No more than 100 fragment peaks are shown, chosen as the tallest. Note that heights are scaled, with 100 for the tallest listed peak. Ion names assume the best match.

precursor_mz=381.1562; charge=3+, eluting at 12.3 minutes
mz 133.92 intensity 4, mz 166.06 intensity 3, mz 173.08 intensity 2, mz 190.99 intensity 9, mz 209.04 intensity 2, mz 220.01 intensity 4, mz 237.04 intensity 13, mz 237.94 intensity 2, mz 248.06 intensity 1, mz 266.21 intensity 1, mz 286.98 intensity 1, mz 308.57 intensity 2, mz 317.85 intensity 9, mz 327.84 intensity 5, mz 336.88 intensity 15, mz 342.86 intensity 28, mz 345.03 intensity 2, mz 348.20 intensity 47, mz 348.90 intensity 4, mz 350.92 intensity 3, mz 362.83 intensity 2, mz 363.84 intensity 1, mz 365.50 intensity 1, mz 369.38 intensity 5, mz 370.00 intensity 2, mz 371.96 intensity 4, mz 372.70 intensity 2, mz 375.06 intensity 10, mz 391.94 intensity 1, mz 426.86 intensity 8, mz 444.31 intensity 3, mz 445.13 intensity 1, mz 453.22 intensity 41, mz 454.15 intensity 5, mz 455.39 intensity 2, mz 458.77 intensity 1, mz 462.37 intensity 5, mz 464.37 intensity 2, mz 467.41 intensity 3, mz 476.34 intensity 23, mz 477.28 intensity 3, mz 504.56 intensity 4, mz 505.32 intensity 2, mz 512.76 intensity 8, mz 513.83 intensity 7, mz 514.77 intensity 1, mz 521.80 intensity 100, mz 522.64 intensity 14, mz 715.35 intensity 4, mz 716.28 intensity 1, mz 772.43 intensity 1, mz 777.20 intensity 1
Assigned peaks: 521.80 is y8^2; 348.20 is y8^3 or b3-NH3; 453.22 is y7^2; 476.34 is b7^2; 336.88 is b8^3; 237.04 is b2; 375.06 is prec-H2O^3; 190.99 is y2; 317.85 is b7^3; 512.76 is y8-H2O^2; 504.56 is b8^2; 133.92 is y1; 209.04 is a2
Peptide call: VHKEC[Carbamidomethyl]C[Carbamidomethyl]HGD, confident, 99%
Elemental formula: C44H68N16O16S2
Monoisotopic mass: 1140.4441 Da
Precursor mass error: +2.4 ppm
Matched intensity: 67%
Bonds covered: 4 of 8
Protein's organism: Bos taurus
Precursor neutral mass: 1140.447 Da
Peptide ends: one end was not made by the enzyme
Order not shown by the fragments: K3-H7

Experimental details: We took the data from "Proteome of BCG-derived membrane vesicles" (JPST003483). The sample is from Mycobacterium tuberculosis variant bovis BCG. Sample details: strain: BCG; material: membrane vesicles; extract: SDS-PAGE in-gel tryptic digest. Digest: trypsin. Note that the instrument was LTQ Orbitrap Velos Pro. Fragment tolerance: 0.5 m/z.